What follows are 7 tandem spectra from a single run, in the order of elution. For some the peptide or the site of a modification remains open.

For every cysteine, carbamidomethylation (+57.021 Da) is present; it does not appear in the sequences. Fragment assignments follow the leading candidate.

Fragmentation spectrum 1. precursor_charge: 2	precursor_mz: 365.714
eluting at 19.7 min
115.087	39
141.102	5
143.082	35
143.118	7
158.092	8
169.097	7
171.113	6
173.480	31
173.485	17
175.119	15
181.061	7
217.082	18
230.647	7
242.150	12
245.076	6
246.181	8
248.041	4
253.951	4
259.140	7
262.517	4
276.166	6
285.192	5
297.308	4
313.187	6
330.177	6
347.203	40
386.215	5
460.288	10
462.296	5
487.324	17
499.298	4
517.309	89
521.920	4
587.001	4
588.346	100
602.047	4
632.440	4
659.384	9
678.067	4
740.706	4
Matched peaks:
ion	m/z
y1	175.119
y2	276.166
y3	347.203
y4	460.288
y4++	230.647
y5	517.309
y6	588.346
y7	659.384
b2	143.082
y1-NH3	158.092
y2-NH3	259.140
y3-NH3	330.177
y5-H2O	499.298
a2	115.087
int. GL-CO	143.118
int. GL	171.113
int. AGL	242.150
int. AAGL	313.187
Assignment: AAAGLATR (confident, 99%)
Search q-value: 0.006
Observed mass: 729.413 Da
Order not fixed by the main ion series: none

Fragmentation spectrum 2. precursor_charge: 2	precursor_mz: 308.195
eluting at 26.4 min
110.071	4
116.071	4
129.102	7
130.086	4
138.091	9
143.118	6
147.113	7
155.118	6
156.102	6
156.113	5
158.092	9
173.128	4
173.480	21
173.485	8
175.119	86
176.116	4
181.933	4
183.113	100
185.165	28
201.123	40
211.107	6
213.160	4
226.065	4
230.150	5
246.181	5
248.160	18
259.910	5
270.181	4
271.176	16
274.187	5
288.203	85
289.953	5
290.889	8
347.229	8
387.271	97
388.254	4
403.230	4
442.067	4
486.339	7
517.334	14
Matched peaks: -
Assignment: unknown
Observed mass: 614.375 Da

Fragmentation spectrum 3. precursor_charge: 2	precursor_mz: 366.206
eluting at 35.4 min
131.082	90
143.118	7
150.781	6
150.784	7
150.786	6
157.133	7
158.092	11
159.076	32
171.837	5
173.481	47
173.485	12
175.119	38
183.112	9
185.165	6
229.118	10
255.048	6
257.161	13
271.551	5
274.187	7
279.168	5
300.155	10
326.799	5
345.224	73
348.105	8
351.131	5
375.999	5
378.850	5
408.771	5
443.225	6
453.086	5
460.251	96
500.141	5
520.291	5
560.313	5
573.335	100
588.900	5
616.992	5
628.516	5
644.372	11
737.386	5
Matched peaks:
ion	m/z
y1	175.119
y2	274.187
y3	345.224
y4	460.251
y5	573.335
y6	644.372
b2	159.076
y1-NH3	158.092
y2-NH3	257.161
y4-NH3	443.225
a2	131.082
int. LD	229.118
int. ALD	300.155
Assignment: SALDAVR (confident, 98%)
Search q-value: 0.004
Observed mass: 730.397 Da
Order not fixed by the main ion series: none

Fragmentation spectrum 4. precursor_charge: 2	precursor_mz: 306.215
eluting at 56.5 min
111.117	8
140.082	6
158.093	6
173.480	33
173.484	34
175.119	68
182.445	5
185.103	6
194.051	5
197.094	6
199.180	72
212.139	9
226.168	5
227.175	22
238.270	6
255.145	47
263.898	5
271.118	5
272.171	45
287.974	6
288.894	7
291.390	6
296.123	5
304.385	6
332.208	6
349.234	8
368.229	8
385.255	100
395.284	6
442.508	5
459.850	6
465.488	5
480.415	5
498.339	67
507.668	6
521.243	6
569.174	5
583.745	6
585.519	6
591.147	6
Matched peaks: -
Assignment: no reliable match
Observed mass: 610.415 Da

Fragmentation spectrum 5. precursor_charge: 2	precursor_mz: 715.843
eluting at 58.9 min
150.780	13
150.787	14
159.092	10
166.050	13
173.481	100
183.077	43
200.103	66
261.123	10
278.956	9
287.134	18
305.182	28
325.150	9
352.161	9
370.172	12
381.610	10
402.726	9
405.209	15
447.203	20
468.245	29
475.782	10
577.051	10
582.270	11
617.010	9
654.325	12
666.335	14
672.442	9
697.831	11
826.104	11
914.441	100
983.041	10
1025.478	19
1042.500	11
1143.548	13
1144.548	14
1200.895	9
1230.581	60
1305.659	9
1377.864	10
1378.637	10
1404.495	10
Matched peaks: -
Assignment: no confident match
Observed mass: 1429.671 Da

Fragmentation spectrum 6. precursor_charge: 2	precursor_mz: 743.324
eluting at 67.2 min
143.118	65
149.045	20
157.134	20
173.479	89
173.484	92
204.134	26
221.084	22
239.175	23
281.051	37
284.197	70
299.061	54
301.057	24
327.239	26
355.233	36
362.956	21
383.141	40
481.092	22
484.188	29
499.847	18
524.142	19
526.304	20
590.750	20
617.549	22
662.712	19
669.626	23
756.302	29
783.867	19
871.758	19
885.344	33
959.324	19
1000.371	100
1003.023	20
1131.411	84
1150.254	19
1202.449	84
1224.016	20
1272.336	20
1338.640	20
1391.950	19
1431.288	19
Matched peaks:
ion	m/z
y7	885.344
a2	157.134
Assignment: LAEMRGGWCYWG (possible, 60%) / something unlisted (possible, 40%)
Observed mass: 1484.633 Da

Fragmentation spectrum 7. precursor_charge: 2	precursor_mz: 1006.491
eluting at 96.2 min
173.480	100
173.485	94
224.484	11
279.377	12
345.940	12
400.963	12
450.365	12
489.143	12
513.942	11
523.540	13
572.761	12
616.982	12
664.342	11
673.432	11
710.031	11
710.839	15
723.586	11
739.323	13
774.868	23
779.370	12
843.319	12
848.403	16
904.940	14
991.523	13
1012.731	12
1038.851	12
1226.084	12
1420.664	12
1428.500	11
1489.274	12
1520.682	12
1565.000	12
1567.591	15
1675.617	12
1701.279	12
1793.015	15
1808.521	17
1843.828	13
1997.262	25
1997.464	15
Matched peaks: -
Assignment: none found
Observed mass: 2010.967 Da

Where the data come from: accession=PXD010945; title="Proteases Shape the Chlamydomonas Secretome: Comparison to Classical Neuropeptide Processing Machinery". Taxon: Chlamydomonas reinhardtii. Sample conditions: material: soluble secretome of mating gametes; extract: SDS-PAGE gel slice, tryptic digest. The proteins were cleaved with trypsin. Fragmentation: HCD; instrument: Orbitrap Fusion.